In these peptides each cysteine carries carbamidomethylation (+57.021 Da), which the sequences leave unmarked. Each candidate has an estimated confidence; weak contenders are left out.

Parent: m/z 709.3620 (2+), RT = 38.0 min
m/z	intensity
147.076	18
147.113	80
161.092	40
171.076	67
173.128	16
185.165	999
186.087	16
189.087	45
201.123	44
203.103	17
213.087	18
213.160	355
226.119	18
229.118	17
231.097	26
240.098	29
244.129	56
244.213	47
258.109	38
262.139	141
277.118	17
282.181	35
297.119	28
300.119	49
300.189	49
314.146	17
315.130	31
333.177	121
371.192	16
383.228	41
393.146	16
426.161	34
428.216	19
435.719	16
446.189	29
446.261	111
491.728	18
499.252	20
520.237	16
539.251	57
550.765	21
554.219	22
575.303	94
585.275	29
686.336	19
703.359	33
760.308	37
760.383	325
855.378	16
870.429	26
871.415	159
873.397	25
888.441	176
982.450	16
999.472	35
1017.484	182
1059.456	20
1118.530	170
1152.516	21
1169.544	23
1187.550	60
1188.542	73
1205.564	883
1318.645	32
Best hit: VISTEQGQELADK - confident, 99%
Molecular formula: C59H100N16O24
Precursor mass error: -0.1 ppm
Cleavages seen: 12 of 12
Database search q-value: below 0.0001
Taxon: Entamoeba histolytica
Residues whose order the peaks leave open: none
Assigned peaks: 147.113: y1, 161.092: int ST-CO, 171.076: int ST-H2O, 173.128: int IS-CO, 185.165: a2, 186.087: int QG, 189.087: int ST, 201.123: int IS, 203.103: int TE-CO, 213.087: int TE-H2O, 213.160: b2, 231.097: int TE, 240.098: int EQ-H2O, 244.129: y2-H2O, 258.109: int EQ, 262.139: y2, 282.181: b3-H2O, 297.119: int EQG-H2O, 300.189: b3, 314.146: int QGQ, 315.130: int EQG, 333.177: y3, 371.192: int QEL, 383.228: b4-H2O, 428.216: int GQEL, 435.719: y8-H2O^2, 446.189: int STEQ, 446.261: y4, 550.765: y10-H2O^2, 575.303: y5, 686.336: y6-NH3, 703.359: y6, 760.383: y7, 870.429: y8-H2O, 871.415: y8-NH3, 888.441: y8, 999.472: y9-H2O, 1017.484: y9, 1118.530: y10, 1187.550: y11-H2O, 1188.542: y11-NH3, 1205.564: y11, 1318.645: y12

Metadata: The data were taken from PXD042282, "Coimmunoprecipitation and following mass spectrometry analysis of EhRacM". Organism: Entamoeba histolytica HM-1:IMSS. The study asks which proteins bind the Rho small GTPase EhRacM, a negative regulator of macropinocytosis in Entamoeba histolytica. HA-tagged EhRacM and an empty HA vector (mock) were expressed in trophozoites, crosslinked, and immunoprecipitated with anti-HA. Three independent co-IP pairs were analysed by shotgun proteomics. The sample: strain: HM-1:IMSS; material: trophozoites; genotype: empty vector (pEhEx-HA mock); treatment: DSP crosslinking; medium: BIS medium; extract: anti-HA co-immunoprecipitation eluate. The proteins had been digested by trypsin. For these measurements the instrument was Orbitrap Fusion Lumos.